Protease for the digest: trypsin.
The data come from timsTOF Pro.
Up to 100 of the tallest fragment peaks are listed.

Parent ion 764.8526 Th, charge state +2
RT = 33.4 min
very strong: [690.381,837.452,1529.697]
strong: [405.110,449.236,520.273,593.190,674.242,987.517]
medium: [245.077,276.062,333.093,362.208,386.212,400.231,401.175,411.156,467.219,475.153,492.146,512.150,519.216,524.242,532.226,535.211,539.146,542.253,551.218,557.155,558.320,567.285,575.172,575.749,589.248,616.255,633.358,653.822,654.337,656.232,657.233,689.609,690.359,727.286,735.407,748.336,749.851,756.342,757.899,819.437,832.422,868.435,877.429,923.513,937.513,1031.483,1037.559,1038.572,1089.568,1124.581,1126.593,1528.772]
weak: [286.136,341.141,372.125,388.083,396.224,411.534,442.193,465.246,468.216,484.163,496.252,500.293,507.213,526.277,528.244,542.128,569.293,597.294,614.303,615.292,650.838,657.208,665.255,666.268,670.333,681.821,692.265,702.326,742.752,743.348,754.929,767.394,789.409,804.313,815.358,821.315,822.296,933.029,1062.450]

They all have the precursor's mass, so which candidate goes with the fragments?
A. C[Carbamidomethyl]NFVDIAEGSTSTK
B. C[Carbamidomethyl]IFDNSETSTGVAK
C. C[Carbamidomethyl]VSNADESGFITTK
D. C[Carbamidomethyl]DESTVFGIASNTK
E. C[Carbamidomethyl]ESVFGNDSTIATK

Candidate D, C[Carbamidomethyl]DESTVFGIASNTK. Looking at matched b and y ions, we get 0 for A, 0 for B, 1 for C, 13 for D and 0 for E.

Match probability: 99%
Peak annotations:
- y8, 837.452
- y7, 690.381
- y5, 520.273
- b5, 593.190
- b3, 405.110
- y4, 449.236
- b6-H2O, 674.242
- b2, 276.062
- b4, 492.146
- b5-H2O, 575.172
- y3, 362.208
- y10, 1037.559
- y8-H2O, 819.437
- p-NH3^2+, 756.342
- y11, 1124.581
- y6, 633.358
- b7-H2O, 821.315
- b6, 692.265
- b10-H2O, 1062.450